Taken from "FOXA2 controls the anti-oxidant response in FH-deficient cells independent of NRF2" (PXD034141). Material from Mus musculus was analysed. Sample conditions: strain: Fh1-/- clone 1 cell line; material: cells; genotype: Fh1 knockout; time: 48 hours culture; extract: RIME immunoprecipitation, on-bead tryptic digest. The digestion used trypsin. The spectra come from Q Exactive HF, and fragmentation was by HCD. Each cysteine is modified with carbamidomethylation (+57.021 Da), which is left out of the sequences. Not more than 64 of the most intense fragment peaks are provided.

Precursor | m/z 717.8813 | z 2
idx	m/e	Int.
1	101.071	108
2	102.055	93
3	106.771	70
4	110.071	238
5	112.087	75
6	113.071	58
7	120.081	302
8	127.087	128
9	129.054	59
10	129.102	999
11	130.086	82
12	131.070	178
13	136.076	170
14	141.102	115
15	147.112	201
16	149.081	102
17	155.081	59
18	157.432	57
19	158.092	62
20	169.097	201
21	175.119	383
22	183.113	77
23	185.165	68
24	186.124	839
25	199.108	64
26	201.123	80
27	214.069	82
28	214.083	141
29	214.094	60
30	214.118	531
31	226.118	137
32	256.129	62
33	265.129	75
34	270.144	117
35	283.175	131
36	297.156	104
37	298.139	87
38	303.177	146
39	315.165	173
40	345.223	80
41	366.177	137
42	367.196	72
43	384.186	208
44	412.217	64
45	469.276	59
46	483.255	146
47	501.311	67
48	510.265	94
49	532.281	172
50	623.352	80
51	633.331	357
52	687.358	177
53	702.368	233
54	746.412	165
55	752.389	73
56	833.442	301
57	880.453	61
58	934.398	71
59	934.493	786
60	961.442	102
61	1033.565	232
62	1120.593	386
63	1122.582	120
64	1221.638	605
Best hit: NVTSVTSLTTQQR - confident
Modified residues: none
Elemental formula: C58H103N19O23
Calculated monoisotopic mass: 1433.7474 Da
Error: +0.4 ppm
Explained intensity: 52%
Bond coverage: 10 of 12
Protein match: Myb-binding protein 1A (Mybbp1a, Q7TPV4)
Precursor neutral mass: 1433.748 Da
Matched peaks:
mz,ion
186.124,a2
934.493,y8
1221.638,y11
214.118,b2
1120.593,y10
175.119,y1
633.331,y5
833.442,y7
1033.565,y9
384.186,b4-H2O
315.165,b3
532.281,y4
746.412,y6
303.177,y2
483.255,b5-H2O
101.071,Q immonium
297.156,b3-H2O
298.139,b3-NH3
201.123,internal-VT
183.113,internal-VT-H2O
112.087,R-NH3 immonium
158.092,y1-NH3